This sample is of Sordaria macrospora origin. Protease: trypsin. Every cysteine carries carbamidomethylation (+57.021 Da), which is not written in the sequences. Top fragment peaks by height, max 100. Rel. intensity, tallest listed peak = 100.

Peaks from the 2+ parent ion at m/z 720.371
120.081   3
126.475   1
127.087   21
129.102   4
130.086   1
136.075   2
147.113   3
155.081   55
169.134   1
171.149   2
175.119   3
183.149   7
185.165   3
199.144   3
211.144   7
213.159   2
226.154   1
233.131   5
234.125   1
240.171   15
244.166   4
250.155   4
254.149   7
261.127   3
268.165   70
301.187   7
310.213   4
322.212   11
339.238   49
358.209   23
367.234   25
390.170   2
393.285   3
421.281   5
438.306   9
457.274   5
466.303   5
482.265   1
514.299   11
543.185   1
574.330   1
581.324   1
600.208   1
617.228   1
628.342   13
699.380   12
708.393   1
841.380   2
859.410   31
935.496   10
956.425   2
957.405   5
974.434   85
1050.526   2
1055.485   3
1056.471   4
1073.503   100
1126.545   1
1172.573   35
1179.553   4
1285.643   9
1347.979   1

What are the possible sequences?
* GPLVVDCANGVGGPK | secure

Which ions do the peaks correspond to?
147.113 (y1), 244.166 (y2), 301.187 (y3), 358.209 (y4), 457.274 (y5), 514.299 (y6), 628.342 (y7), 699.380 (y8), 859.410 (y9), 974.434 (y10), 1073.503 (y11), 1172.573 (y12), 155.081 (b2), 268.165 (b3), 367.234 (b4), 466.303 (b5), 581.324 (b6), 129.102 (y1-H2O), 130.086 (y1-NH3), 226.154 (y2-H2O), 956.425 (y10-H2O), 957.405 (y10-NH3), 1055.485 (y11-H2O), 1056.471 (y11-NH3), 250.155 (b3-H2O), 1179.553 (b13-NH3), 127.087 (a2), 240.171 (a3), 339.238 (a4), 438.306 (a5), 171.149 (int(VV-CO)), 183.149 (int(PL-CO)), 185.165 (int(LV-CO)), 199.144 (int(VV)), 211.144 (int(PL)), 213.159 (int(LV)), 310.213 (int(PLV))

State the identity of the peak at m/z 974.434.
The signal at m/z 974.434 corresponds to y10, namely the last 10 residues (DCANGVGGPK), charge 1+.

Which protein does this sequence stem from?
Phosphoacetylglucosamine mutase (SMACR_05188, A0A8S8ZSI7), residues 212 to 226.

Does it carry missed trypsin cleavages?
There are none.

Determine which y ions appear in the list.
y1, y2, y3, y4, y5, y6, y7, y8, y9, y10, y11 and y12.